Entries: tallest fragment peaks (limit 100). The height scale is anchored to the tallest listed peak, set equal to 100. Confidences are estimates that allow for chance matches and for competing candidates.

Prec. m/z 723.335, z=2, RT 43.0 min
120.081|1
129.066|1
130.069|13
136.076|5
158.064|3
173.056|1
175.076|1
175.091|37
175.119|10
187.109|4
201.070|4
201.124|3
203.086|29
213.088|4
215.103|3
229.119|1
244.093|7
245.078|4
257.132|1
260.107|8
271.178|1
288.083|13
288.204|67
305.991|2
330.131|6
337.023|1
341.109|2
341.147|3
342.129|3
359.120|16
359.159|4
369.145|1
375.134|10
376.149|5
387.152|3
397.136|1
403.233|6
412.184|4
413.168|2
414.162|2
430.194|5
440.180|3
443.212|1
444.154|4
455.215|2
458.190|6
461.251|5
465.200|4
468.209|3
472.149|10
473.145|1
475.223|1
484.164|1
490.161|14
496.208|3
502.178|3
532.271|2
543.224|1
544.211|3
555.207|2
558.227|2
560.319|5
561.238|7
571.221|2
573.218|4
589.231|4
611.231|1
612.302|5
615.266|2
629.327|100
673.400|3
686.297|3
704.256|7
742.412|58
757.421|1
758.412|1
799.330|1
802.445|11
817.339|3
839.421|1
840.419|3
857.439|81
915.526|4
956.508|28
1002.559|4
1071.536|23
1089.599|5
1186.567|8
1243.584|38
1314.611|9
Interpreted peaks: [(175.119, "y1"), (288.204, "y2"), (403.233, "y3"), (532.271, "y4"), (629.327, "y5"), (742.412, "y6"), (857.439, "y7"), (956.508, "y8"), (1071.536, "y9"), (1186.567, "y10"), (1243.584, "y11"), (1314.611, "y12"), (203.086, "b2"), (260.107, "b3"), (375.134, "b4"), (490.161, "b5"), (589.231, "b6"), (704.256, "b7"), (817.339, "b8"), (271.178, "y2-NH3"), (612.302, "y5-NH3"), (839.421, "y7-H2O"), (840.419, "y7-NH3"), (472.149, "b5-H2O"), (571.221, "b6-H2O"), (799.330, "b8-H2O"), (175.091, "a2"), (561.238, "a6"), (129.066, "int. AG"), (173.056, "int. GD"), (187.109, "int. DV-CO"), (201.124, "int. DL-CO"), (215.103, "int. DV"), (229.119, "int. DL"), (244.093, "int. AGD"), (245.078, "int. ED"), (288.083, "int. GDD"), (330.131, "int. DDV"), (342.129, "int. PED"), (359.120, "int. AGDD"), (387.152, "int. GDDV"), (443.212, "int. DVDL"), (455.215, "int. DLPE")]
Assignment: MAGDDVDLPEDLR (prob. 99%)
Modifications: none | Chemical formula: C59H96N16O24S | Calculated mass: 1444.6504 Da | Backbone bonds with an ion: 12 of 12 | From protein: Complexin-4 (CPLX4, Q7Z7G2) | Species: Homo sapiens | Precursor neutral mass: 1444.655 Da | Order not fixed by the main ion series: none

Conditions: The material is from Homo sapiens. Precursors were fragmented using HCD.